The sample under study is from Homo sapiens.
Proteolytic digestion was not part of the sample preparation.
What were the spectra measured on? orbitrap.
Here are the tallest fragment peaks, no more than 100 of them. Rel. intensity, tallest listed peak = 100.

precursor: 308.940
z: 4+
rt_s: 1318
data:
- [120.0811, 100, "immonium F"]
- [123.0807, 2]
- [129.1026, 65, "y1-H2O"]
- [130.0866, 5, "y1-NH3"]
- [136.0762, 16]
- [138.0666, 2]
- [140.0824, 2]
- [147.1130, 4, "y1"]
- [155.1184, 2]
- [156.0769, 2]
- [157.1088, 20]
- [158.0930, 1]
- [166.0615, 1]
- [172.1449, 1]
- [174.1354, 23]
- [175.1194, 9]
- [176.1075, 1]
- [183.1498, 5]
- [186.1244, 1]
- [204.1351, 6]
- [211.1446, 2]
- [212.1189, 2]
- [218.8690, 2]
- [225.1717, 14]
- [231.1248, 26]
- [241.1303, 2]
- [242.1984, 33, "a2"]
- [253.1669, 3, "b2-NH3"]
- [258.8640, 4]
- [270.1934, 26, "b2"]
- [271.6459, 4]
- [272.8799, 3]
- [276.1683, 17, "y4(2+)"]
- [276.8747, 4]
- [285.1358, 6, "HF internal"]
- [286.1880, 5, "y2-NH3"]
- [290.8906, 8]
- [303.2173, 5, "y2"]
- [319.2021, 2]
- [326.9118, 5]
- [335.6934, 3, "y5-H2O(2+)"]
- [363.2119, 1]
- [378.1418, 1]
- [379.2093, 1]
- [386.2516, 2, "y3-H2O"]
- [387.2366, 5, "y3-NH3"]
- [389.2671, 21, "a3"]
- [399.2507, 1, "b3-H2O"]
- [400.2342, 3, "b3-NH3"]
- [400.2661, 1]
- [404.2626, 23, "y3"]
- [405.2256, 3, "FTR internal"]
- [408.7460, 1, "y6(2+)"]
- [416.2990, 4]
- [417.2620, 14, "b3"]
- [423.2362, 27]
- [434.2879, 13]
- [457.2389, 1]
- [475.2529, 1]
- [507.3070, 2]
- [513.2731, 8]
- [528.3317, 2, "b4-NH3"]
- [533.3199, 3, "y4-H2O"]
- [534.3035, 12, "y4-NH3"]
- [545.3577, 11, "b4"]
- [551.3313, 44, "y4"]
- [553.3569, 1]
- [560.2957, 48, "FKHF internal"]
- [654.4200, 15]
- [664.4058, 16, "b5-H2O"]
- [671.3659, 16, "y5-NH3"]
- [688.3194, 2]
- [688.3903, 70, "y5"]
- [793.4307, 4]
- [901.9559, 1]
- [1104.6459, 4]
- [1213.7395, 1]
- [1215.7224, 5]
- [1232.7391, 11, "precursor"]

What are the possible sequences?
RIFKHFTRK (very strong, 99%)

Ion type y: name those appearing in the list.
y1, y2, y3, y4, y5 and y6.